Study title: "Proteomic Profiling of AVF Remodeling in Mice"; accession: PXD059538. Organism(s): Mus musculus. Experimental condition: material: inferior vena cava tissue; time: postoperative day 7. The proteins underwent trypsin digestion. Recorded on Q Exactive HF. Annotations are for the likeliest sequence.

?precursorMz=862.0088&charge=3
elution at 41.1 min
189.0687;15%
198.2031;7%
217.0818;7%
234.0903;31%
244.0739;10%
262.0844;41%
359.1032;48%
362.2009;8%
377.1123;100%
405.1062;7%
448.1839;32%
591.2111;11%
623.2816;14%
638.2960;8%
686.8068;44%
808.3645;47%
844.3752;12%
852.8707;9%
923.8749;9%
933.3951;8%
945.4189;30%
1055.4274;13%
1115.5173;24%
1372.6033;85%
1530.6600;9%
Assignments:
m/z 217.0818: int. TD
m/z 234.0903: a2
m/z 244.0739: b2-H2O
m/z 262.0844: b2
m/z 359.1032: b3-H2O
m/z 362.2009: y3
m/z 377.1123: b3
m/z 405.1062: int. DEC[+57.0215]
m/z 591.2111: b5
m/z 623.2816: y5
m/z 686.8068: y12 2+
m/z 808.3645: y7
m/z 844.3752: y16-NH3 2+
m/z 852.8707: y16 2+
m/z 923.8749: y17-H2O 2+
m/z 945.4189: y8
m/z 1115.5173: y10
m/z 1372.6033: y12
m/z 1530.6600: y14
Peptide: C[+57.0215]TDVDEC[+57.0215]SSGTPC[+57.0215]GLHGQC[+57.0215]TNTK, firm
Mods: carbamidomethylation on C1, carbamidomethylation on C7, carbamidomethylation on C13 and carbamidomethylation on C19; Formula: C98H158N32O42S4; Calculated mass: 2583.0094 Da; Precursor mass error: -1.9 ppm; Intensity explained: 87%; Bonds covered: 11 of 22; From protein: Latent-transforming growth factor beta-binding protein 4 (Ltbp4, Q8K4G1); Protein's organism: Mus musculus; Neutral mass: 2583.005 Da; Order not fixed by the main ion series: C1-T2, V4-D5, E6-C7, G10-T11, P12-C13, G14-L15, G17-Q18, C19-T20, N21-K23